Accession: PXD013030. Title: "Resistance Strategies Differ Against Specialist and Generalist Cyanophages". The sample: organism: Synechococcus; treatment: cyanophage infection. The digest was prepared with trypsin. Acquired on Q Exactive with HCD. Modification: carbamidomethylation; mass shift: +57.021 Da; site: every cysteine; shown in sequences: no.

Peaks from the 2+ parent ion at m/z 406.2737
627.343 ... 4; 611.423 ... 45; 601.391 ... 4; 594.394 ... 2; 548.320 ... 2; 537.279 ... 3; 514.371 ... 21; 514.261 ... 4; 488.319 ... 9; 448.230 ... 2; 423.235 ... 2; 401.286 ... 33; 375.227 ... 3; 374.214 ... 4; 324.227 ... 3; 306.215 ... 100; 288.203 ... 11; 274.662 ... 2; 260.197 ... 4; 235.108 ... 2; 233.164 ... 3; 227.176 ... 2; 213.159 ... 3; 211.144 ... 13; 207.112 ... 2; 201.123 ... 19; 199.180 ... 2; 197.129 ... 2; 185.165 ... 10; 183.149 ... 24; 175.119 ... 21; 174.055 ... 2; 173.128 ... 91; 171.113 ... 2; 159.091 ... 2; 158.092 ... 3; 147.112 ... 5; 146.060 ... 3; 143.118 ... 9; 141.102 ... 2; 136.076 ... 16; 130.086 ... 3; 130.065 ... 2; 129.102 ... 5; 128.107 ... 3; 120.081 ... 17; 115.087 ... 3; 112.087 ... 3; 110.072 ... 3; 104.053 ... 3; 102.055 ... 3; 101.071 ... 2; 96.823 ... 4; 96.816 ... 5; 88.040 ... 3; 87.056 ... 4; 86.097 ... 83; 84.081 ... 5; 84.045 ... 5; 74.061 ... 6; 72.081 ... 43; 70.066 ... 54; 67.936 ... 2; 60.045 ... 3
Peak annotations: 175.119: y1 +R; 288.203: y2 +L; 401.286: y3 +L; 514.371: y4 +L; 611.423: y5 +P; 306.215: y5^2; 201.123: b2 +SI; 158.092: y1-NH3; 594.394: y5-NH3; 60.045: a1; 173.128: a2; 183.149: int. IP-CO; 199.180: int. LL-CO; 211.144: int. IP; 227.176: int. LL; 324.227: int. IPL; 70.066: Imm-P; 86.097: Imm-L/I; 112.087: Imm-R-NH3
Leading candidate: SIPLLLR
Estimated confidence: 0.99
Lower-ranked matches: none found
Modified residues: none | Precursor mass error: +0.2 ppm | Intensity explained: 70% | Backbone bonds with an ion: 5 of 6